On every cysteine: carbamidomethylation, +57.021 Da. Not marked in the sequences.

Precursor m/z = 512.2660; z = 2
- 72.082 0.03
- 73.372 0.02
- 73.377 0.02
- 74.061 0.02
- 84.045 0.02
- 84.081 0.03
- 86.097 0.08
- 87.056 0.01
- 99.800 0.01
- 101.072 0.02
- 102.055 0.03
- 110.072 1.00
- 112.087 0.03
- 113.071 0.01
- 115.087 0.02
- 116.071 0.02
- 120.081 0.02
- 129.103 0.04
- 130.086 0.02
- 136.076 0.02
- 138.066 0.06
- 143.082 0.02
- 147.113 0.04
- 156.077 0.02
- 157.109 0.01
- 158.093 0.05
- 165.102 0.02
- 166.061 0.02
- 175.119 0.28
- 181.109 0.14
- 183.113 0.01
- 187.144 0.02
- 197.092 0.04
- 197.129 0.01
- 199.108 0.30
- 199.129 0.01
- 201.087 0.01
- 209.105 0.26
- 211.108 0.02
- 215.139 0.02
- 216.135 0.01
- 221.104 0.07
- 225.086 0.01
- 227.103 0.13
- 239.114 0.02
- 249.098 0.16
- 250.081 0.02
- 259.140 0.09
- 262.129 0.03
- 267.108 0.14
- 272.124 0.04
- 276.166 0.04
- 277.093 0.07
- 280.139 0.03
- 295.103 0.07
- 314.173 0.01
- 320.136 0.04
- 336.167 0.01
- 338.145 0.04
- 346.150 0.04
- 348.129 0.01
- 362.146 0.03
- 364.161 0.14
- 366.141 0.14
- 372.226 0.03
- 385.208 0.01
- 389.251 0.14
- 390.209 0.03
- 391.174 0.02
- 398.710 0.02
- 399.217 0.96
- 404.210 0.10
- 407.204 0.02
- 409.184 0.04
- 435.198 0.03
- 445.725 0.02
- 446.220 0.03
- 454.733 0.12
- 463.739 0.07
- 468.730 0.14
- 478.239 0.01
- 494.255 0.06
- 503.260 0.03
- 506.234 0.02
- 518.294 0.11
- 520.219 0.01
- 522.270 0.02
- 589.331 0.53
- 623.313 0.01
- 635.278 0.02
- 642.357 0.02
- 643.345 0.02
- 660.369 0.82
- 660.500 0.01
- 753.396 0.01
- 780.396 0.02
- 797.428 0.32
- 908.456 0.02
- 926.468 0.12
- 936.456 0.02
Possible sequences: {"PEHAAELTR": "99%"}
Chemical formula: C43H70N14O15
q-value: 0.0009
Protein: ATP synthase subunit d, mitochondrial (atp-5, Q17763)
Protein positions: 24-32
Protein's organism: Caenorhabditis elegans
Assignments:
74.061 imm(T)
84.045 imm(E-H2O)
86.097 imm(L/I)
102.055 imm(E)
110.072 imm(H)
112.087 imm(R-NH3)
115.087 internal AA-CO
143.082 internal AA
157.109 y1-H2O
158.093 y1-NH3
175.119 y1
181.109 internal HA-CO
187.144 internal LT-CO
197.129 internal LT-H2O
199.108 a2
201.087 internal AE
209.105 internal HA
215.139 internal LT
227.103 b2
239.114 internal EH-CO
249.098 internal EH-H2O
259.140 y2-NH3
267.108 internal EH
272.124 internal AAE
276.166 y2
280.139 internal HAA
314.173 internal AEL
320.136 internal EHA-H2O
336.167 a3
338.145 internal EHA
346.150 b3-H2O
364.161 b3
372.226 y3-NH3
385.208 internal AAEL
389.251 y3
390.209 y7-H2O++
399.217 y7++
407.204 a4
409.184 internal EHAA
435.198 b4
454.733 y8-H2O++
463.739 y8++
478.239 a5
503.260 prec-H2O++
506.234 b5
518.294 y4
589.331 y5
635.278 b6
642.357 y6-H2O
643.345 y6-NH3
660.369 y6
780.396 y7-NH3
797.428 y7
908.456 y8-H2O
926.468 y8

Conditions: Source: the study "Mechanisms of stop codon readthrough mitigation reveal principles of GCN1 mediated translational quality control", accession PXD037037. Species listed for the study: Caenorhabditis elegans and Homo sapiens. The sample was digested using trypsin. Spectra from Q Exactive HF, fragmentation method HCD.